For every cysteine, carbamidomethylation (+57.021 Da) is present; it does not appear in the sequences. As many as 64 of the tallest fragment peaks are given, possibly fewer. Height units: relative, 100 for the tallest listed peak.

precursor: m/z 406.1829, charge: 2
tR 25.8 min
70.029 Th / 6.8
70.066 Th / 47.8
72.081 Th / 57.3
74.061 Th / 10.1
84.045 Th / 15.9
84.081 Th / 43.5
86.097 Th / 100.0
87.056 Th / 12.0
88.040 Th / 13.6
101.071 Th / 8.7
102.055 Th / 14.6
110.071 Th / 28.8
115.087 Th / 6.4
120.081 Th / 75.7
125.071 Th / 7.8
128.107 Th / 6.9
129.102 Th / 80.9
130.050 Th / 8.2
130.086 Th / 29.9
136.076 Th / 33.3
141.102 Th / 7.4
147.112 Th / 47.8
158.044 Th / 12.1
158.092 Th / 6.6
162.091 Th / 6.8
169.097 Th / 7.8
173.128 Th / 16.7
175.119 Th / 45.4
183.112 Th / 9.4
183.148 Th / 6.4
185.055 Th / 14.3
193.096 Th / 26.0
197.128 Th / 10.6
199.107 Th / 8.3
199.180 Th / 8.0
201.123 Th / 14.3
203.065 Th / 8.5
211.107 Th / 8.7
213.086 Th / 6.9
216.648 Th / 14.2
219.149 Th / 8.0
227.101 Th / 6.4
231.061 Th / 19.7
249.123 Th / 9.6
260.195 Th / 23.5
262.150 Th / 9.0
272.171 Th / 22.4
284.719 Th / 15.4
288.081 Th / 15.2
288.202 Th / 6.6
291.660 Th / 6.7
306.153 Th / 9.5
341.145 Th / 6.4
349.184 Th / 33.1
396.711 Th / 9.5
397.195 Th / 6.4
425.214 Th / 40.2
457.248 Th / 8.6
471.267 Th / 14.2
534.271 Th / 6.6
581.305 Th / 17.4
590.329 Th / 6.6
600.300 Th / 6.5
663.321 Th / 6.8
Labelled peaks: 175.119: y_1 +R, 262.150: y_2 +S, 425.214: y_3 +Y, 581.305: y_5 +GV, 231.061: b_2 +DD, 288.081: b_3 +G, 158.092: y_1-NH3, 88.040: a_1, 203.065: a_2, 72.081: V immonium, 136.076: Y immonium
Best match: DDGVYSR
Posterior probability: 0.95
Molecular formula: C33H50N10O14
Precursor error: +0.6 ppm
Intensity explained: 22%
Bonds covered: 5 of 6
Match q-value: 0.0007
Residues whose order the peaks leave open: none

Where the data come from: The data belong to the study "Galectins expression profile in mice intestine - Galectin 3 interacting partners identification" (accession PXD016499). The sample comes from Mus musculus. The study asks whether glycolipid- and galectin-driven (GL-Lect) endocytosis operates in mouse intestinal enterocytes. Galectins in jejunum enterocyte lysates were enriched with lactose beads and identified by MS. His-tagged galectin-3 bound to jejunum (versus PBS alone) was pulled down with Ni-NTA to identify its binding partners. Sample conditions: strain: C57BL/6; material: jejunum enterocytes. Cleavage enzyme: trypsin. The fragments were produced by HCD.